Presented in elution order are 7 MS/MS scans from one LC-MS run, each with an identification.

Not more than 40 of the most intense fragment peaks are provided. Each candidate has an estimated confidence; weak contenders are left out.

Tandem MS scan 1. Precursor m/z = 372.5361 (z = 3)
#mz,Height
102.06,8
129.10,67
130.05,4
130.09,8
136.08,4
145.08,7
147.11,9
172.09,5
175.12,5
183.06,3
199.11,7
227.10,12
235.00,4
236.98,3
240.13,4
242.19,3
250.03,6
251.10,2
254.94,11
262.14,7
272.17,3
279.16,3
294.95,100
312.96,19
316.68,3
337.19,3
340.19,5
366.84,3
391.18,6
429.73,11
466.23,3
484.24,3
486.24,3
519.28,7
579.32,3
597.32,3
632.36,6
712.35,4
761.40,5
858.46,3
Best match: (ac)-SKPELKEDK - secure
Bond coverage: 8 of 8
Neutral mass: 1114.586 Da
Fragment annotation: y1 (147.11) | y2 (262.14) | y3 (391.18) | y4 (519.28) | y5 (632.36) | y5++ (316.68) | y6 (761.40) | y7 (858.46) | y7++ (429.73) | b1 (130.05) | b4 (484.24) | y1-H2O (129.10) | y1-NH3 (130.09) | b2-H2O (240.13) | b3-H2O (337.19) | b4-H2O (466.23) | b5-H2O (579.32) | a1 (102.06) | int(PEL) (340.19) | int(PELKED) (712.35)

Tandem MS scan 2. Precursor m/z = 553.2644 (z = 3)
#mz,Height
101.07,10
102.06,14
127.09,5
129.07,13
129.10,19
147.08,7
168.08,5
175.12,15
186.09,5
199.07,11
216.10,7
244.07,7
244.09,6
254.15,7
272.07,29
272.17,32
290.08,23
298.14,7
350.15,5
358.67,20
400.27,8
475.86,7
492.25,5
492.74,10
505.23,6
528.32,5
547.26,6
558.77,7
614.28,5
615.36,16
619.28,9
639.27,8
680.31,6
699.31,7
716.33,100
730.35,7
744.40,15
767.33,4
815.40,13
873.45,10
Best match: QGINEDQEESQKPR - secure
Bond coverage: 10 of 13
Neutral mass: 1656.771 Da
Fragment annotation: y1 (175.12) | y2 (272.17) | y3 (400.27) | y4 (528.32) | y5 (615.36) | y6 (744.40) | y7 (873.45) | y9++ (558.77) | y11++ (680.31) | b2 (186.09) | y8-H2O++ (492.25) | y8-NH3++ (492.74) | y10-H2O++ (614.28) | b2-H2O (168.08) | b6-H2O (639.27) | b7-H2O (767.33) | a1 (101.07) | parent-H2O+++ (547.26) | imm(E) (102.06)
Another precursor seems to contribute: EC(cam)VPNSNER [z=2] - b2 (290.08) | y4 (505.23) | y5 (619.28) | y6 (716.33) | y7 (815.40)

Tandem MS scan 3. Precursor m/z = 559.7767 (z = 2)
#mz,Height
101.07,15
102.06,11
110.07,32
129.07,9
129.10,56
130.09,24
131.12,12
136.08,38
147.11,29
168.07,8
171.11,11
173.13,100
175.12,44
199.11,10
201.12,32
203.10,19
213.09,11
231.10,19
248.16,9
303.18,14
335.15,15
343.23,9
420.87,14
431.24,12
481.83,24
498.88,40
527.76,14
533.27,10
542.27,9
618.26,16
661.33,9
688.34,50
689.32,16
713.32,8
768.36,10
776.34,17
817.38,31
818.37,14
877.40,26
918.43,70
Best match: SLTEEQQQR - secure
Bond coverage: 6 of 8
Neutral mass: 1117.539 Da
Fragment annotation: y1 (175.12) | y2 (303.18) | y3 (431.24) | y5 (688.34) | y6 (817.38) | y7 (918.43) | b2 (201.12) | y4-NH3 (542.27) | a2 (173.13) | imm(Q) (101.07) | imm(E) (102.06)

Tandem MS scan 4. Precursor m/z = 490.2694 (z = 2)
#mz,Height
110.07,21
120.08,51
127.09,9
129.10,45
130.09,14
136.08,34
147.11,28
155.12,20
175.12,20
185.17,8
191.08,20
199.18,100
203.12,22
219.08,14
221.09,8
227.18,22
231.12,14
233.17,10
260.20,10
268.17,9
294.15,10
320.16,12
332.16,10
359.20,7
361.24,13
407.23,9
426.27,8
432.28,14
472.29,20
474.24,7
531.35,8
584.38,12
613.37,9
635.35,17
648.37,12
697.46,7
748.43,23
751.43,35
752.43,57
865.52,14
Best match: M(ox)AILQIM(ox)K - probable
Bond coverage: 5 of 7
Neutral mass: 978.524 Da
Fragment annotation: y1 (147.11) | y2 (294.15) | y3 (407.23) | y5 (648.37) | b2 (219.08) | b3 (332.16) | y1-H2O (129.10) | y1-NH3 (130.09) | y5-CH4SO (584.38) | y6-CH4SO (697.46) | b3-CH4SO (268.17) | a2 (191.08)
Another precursor seems to contribute: LLGYVATLK [z=2] - b2 (227.18) | y2 (260.20) | y3 (361.24) | y4 (432.28) | y5 (531.35) | y7 (751.43)

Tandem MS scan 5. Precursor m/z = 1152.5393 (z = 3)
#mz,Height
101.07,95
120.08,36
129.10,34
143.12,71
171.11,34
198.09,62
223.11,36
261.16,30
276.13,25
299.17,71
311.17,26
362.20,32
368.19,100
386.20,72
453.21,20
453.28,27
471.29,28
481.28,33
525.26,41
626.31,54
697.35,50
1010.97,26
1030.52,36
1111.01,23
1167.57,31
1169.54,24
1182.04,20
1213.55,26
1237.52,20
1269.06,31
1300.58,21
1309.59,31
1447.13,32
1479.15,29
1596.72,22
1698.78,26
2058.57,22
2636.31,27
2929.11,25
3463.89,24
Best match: GLQSIFQEQGM(ox)AESVHTWQDHGYLATYTNK - probable
Bond coverage: 14 of 29
Neutral mass: 3454.596 Da
Fragment annotation: y2 (261.16) | y3 (362.20) | y4 (525.26) | y5 (626.31) | y6 (697.35) | y9 (1030.52) | y10 (1167.57) | y13 (1596.72) | y17++ (1010.97) | y19++ (1111.01) | y25++ (1479.15) | b2 (171.11) | b3 (299.17) | b4 (386.20) | b21++ (1213.55) | y1-H2O (129.10) | b4-H2O (368.19) | b5-H2O (481.28) | a2 (143.12) | int(FQ) (276.13) | imm(Q) (101.07) | imm(F) (120.08)

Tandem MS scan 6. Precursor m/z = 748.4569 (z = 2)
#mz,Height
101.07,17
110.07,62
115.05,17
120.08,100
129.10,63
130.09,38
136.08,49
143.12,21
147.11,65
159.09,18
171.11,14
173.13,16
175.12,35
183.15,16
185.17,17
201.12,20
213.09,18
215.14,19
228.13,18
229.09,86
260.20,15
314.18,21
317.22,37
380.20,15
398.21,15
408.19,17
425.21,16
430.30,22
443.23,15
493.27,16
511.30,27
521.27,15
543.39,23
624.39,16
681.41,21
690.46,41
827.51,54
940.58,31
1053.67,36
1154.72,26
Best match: GGNLTLLHFLLGLK - secure
Bond coverage: 12 of 13
Neutral mass: 1494.899 Da
Fragment annotation: y1 (147.11) | y2 (260.20) | y3 (317.22) | y4 (430.30) | y5 (543.39) | y6 (690.46) | y7 (827.51) | y8 (940.58) | y9 (1053.67) | y10 (1154.72) | b2 (115.05) | b3 (229.09) | b5 (443.23) | y1-H2O (129.10) | y1-NH3 (130.09) | b5-H2O (425.21) | int(LG-CO) (143.12) | int(LG) (171.11) | int(LT) (215.14) | int(NL) (228.13) | imm(H) (110.07) | imm(F) (120.08)

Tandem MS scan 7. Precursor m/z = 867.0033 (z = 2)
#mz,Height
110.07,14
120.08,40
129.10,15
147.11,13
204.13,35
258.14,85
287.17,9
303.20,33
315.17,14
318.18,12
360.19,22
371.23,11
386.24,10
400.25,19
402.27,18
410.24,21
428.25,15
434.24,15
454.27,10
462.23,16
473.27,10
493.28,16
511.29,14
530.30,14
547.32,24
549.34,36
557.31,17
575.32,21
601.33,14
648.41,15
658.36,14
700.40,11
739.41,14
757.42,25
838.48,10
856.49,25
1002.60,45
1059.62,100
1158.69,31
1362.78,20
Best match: SGLLGFVGPGSLVFVVGK - secure
Bond coverage: 12 of 17
Neutral mass: 1731.992 Da
Fragment annotation: y1 (147.11) | y2 (204.13) | y3 (303.20) | y4 (402.27) | y5 (549.34) | y6 (648.41) | y10 (1002.60) | y11 (1059.62) | y12 (1158.69) | y14 (1362.78) | b3 (258.14) | b4 (371.23) | b5 (428.25) | b6 (575.32) | y1-H2O (129.10) | b5-H2O (410.24) | b6-H2O (557.31) | a5 (400.25) | a6 (547.32) | int(LGF) (318.18) | int(PGSLV) (454.27) | int(PGSLVF) (601.33) | imm(F) (120.08)

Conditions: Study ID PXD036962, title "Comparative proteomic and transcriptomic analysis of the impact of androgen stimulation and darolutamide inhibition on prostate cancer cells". The sample was sourced from Homo sapiens. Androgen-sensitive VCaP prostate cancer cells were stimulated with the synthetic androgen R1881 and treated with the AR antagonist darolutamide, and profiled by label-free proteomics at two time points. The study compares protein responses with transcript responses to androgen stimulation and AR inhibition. Experimental condition: strain: VCaP; material: prostate cancer cell line. Cleaved with trypsin. Spectra were recorded on Q Exactive Plus using HCD fragmentation.